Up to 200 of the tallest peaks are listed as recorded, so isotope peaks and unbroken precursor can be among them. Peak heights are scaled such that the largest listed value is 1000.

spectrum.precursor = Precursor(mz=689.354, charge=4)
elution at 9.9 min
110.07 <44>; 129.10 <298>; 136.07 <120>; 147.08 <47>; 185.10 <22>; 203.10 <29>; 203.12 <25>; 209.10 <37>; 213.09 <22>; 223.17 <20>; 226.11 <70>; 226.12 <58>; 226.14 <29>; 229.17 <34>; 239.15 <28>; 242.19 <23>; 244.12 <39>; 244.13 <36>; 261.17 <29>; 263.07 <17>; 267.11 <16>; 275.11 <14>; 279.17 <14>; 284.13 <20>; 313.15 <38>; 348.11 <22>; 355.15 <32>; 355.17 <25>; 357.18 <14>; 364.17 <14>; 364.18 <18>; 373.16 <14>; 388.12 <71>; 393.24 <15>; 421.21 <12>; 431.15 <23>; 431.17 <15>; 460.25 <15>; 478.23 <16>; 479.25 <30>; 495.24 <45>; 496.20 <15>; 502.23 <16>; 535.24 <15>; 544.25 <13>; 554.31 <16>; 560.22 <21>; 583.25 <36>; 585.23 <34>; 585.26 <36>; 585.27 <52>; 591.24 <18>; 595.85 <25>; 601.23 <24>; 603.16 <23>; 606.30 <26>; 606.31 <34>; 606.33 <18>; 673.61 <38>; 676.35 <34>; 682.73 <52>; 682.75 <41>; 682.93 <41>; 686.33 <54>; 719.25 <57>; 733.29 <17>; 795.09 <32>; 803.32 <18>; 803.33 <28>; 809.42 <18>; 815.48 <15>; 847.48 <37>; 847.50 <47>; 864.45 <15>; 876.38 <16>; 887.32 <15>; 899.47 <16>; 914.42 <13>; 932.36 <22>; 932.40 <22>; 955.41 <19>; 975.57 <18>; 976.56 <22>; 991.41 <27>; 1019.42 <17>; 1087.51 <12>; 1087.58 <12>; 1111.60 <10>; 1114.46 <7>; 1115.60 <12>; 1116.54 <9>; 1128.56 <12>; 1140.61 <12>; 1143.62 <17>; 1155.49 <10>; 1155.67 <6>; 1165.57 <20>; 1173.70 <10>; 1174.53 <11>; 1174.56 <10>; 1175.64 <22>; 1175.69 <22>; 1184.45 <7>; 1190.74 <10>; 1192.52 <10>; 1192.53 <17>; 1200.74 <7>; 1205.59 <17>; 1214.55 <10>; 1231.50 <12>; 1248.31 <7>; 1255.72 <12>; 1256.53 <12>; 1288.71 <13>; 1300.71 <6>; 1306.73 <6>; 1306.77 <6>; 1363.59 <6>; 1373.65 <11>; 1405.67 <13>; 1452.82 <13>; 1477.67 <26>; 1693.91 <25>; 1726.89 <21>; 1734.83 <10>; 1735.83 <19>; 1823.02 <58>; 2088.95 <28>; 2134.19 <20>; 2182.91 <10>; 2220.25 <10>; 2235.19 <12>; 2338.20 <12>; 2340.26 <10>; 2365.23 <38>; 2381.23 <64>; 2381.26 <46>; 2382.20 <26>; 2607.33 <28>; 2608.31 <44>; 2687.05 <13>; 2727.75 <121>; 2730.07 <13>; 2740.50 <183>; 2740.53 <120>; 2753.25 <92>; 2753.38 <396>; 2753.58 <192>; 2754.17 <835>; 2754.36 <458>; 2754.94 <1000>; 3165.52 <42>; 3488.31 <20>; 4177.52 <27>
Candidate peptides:
1. [Acetyl]-SDKPDM[Oxidation]AEIEKFDKSKLKKTETQ (0.85)
Monoisotopic mass: 2753.3793 Da | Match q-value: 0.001 | Source protein: Thymosin beta-4 (TMSB4X, P62328) | Neutral mass: 2753.387 Da
Peak assignments: y1 at 147.08; y4 at 478.23; y5 at 606.31; y7 at 847.48; y8 at 975.57; y10 at 1190.74; y10^2 at 595.85; y12 at 1452.82; y15 at 1823.02; y16^2 at 976.56; b3 at 373.16; b5 at 585.26; b7 at 803.33; b8 at 932.36; b10 at 1174.53; y10-NH3 at 1173.70; y11-NH3 at 1288.71; y20-NH3 at 2365.23; y22-H2O at 2607.33; b3-H2O at 355.15; b5-H2O^2 at 284.13; precursor at 2754.36; y22-H2O isotope at 2608.31

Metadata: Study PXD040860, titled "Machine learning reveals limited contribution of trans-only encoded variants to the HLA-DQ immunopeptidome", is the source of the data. Sample source (organism): Homo sapiens. Conditions of this sample: run type: fraction series; strain: IHW09060; material: HLA-homozygous B lymphoblastoid cells; medium: RPMI with 15% fetal bovine serum and sodium pyruvate; extract: HLA-DQ-bound peptides (SPVL3 antibody affinity eluate); fraction: RP-HPLC fraction 20. Measurement was carried out with no protease digestion. The measurements were made on TripleTOF 5600.